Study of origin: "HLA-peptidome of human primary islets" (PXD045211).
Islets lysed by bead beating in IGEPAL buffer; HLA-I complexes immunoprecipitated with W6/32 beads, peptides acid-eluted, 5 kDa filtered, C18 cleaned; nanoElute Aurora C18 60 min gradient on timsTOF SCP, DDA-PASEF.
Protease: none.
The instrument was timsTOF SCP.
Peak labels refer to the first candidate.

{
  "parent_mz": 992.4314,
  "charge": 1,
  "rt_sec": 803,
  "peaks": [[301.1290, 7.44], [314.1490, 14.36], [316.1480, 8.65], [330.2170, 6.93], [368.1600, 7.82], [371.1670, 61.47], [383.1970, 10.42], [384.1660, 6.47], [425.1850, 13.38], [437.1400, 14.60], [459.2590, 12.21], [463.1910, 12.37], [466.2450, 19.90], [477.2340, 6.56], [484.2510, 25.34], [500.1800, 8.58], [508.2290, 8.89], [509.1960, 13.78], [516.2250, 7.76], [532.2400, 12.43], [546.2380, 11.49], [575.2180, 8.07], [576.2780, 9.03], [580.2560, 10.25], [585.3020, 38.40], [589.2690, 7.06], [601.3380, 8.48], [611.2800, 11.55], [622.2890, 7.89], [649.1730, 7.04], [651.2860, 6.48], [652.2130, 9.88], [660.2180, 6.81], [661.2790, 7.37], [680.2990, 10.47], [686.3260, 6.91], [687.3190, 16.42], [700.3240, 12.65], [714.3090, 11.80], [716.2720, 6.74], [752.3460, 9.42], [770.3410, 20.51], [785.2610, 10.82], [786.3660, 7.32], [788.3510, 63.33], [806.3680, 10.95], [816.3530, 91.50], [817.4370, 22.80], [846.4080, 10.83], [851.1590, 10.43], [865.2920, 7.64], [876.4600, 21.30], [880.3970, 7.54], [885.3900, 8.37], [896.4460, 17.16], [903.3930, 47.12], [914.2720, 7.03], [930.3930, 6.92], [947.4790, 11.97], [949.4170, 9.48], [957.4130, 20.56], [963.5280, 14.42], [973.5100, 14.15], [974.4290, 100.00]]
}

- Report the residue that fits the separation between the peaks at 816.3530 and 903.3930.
  Measured gap 87.0400 versus residue mass 87.0320: a match to serine (S).

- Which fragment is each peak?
  314.15 = y3 +HSA, 371.17 = y4 +G, 484.25 = y5 +L, 585.30 = y6 +T, 700.32 = y7 +D, 509.20 = b4, 622.29 = b5 +L, 816.35 = b7 +GH, 903.39 = b8 +S, 466.25 = y5-18, 661.28 = b6-18, 885.39 = b8-18, 788.35 = a7, 974.43 = precursor-18

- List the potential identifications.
  #1 EYDTLGHSA (0.99)

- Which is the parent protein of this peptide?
  DnaJ homolog subfamily B member 9 (DNAJB9, Q9UBS3), residues 85 to 93.

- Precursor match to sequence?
  The mass error is -0.6 ppm, as the calculated m/z is 992.4320.

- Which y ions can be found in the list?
  y3, y4, y5, y6 and y7.